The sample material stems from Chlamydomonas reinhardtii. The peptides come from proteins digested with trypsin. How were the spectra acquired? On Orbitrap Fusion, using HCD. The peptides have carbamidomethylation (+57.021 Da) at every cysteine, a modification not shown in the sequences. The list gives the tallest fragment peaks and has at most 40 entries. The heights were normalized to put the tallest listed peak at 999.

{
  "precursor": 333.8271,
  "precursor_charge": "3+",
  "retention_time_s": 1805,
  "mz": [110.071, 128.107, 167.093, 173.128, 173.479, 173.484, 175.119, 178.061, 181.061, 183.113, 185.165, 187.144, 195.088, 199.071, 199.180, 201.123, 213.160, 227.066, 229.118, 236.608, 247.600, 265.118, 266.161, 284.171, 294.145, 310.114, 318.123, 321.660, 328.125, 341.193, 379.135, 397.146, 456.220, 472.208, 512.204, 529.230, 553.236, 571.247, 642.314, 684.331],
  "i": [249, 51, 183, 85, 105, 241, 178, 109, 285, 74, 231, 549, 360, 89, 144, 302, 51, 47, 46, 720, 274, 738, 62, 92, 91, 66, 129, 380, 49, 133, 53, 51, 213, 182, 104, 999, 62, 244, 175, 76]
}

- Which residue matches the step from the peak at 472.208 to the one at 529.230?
  The residue matching the gap of 57.022 is glycine (G), residue mass 57.021.

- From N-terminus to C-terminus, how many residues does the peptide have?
  Number of residues: 8.

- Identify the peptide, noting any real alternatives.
  EDLIGHCR
Reliability: 0.99
Other candidates: n/a

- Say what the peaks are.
  175.119 (y1), 472.208 (y3), 236.608 (y3++), 529.230 (y4), 265.118 (y4++), 642.314 (y5), 321.660 (y5++), 318.123 (y2-NH3), 512.204 (y4-NH3), 227.066 (b2-H2O), 167.093 (internal-GH-CO), 195.088 (internal-GH), 201.123 (internal-DL-CO), 229.118 (internal-DL), 110.071 (imm(H))

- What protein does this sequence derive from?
  Phosphoserine aminotransferase (CHLRE_07g331550v5, A8IH03), residues 252 to 259.

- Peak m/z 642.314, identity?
  The peak at m/z 642.314 belongs to y5, i.e. the last 5 residues (IGHCR), charge 1+.